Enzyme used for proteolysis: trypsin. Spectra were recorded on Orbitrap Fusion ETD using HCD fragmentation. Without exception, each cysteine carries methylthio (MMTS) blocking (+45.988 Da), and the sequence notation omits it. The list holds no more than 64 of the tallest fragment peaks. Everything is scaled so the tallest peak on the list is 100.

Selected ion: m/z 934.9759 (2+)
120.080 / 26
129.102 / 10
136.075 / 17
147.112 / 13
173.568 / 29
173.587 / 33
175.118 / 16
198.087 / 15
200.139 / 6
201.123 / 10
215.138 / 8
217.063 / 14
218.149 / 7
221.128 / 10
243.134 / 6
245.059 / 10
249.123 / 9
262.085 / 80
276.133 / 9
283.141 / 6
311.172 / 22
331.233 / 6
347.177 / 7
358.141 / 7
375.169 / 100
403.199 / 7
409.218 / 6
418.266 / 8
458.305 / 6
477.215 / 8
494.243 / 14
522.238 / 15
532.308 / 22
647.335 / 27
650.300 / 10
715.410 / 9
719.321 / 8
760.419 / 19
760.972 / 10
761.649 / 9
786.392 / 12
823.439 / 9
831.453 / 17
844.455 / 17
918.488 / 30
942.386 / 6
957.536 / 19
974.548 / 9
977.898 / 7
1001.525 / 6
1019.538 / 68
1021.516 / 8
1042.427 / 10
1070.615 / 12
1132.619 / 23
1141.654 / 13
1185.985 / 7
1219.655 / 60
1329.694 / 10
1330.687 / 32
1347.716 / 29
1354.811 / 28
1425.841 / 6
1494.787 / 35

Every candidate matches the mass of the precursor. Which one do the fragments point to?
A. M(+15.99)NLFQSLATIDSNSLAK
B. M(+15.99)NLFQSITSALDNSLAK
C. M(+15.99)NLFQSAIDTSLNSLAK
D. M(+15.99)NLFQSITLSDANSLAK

B

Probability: 0.99
Annotated peaks: 120.080 = F immonium, 129.102 = y1-H2O+, 147.112 = y1+, 198.087 = b2-CH4SO+, 200.139 = y2-H2O+, 201.123 = y2-NH3+, 215.138 = internal-IT, 218.149 = y2+, 245.059 = b2-NH3+, 262.085 = b2+, 276.133 = internal-FQ, 311.172 = b3-CH4SO+, 331.233 = y3+, 347.177 = a3+, 358.141 = b3-NH3+, 375.169 = b3+, 418.266 = y4+, 494.243 = a4+, 522.238 = b4+, 532.308 = y5+, 647.335 = y6+, 650.300 = b5+, 719.321 = b6-H2O+, 760.419 = y7+, 831.453 = y8+, 918.488 = y9+, 1001.525 = y10-H2O+, 1019.538 = y10+, 1132.619 = y11+, 1219.655 = y12+, 1329.694 = y13-H2O+, 1330.687 = y13-NH3+, 1347.716 = y13+, 1494.787 = y14+